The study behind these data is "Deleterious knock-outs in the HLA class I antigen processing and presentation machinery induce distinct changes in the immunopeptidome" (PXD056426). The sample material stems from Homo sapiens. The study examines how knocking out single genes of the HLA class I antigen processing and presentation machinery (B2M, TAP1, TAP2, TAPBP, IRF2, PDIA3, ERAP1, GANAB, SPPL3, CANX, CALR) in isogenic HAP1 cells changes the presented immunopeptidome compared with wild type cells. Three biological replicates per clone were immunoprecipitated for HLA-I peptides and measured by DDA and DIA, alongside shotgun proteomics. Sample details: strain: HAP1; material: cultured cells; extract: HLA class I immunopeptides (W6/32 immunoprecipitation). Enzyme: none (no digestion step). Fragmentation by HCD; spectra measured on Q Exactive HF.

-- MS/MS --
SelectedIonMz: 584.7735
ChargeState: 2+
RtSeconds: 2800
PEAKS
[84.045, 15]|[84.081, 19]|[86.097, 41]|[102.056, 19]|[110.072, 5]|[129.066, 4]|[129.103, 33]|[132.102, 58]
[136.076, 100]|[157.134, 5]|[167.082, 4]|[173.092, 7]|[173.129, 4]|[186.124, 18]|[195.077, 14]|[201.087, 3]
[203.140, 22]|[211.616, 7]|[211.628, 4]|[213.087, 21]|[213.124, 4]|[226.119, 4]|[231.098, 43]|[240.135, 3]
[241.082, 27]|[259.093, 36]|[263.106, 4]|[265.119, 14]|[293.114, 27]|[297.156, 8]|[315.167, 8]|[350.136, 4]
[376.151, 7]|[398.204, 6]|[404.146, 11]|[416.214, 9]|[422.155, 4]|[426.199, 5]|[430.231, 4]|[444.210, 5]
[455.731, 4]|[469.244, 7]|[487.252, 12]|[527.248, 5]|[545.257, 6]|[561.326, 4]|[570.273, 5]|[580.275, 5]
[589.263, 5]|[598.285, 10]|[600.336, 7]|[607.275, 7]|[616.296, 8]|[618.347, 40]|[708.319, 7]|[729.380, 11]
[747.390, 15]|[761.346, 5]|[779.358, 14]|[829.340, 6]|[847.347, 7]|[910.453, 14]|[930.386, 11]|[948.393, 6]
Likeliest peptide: EEYEGKETAL (confidence 99%)
Formula: C50H77N11O21
Theoretical neutral mass: 1167.5295 Da
Error: +2.5 ppm
Bond coverage: 6 of 9
Organism: Homo sapiens
Neutral mass: 1167.532 Da
Identified fragments: 84.05 (Imm-E-18); 84.08 (Imm-K-17); 86.10 (Imm-L/I); 102.06 (a1); 132.10 (y1); 136.08 (Imm-Y); 173.09 (int. TA); 186.12 (int. GK); 203.14 (y2); 231.10 (a2); 241.08 (b2-18); 259.09 (b2); 265.12 (int. EY-28); 293.11 (int. EY); 297.16 (int. EGK-18); 315.17 (int. EGK); 350.14 (int. YEG); 404.15 (b3-18); 416.21 (int. GKET); 422.16 (b3); 430.23 (int. KETA); 444.21 (int. EGKE); 455.73 (y8^2); 561.33 (y5); 600.34 (y6-18); 618.35 (y6); 729.38 (y7-18); 747.39 (y7); 847.35 (b7-18); 910.45 (y8); 948.39 (b8-18)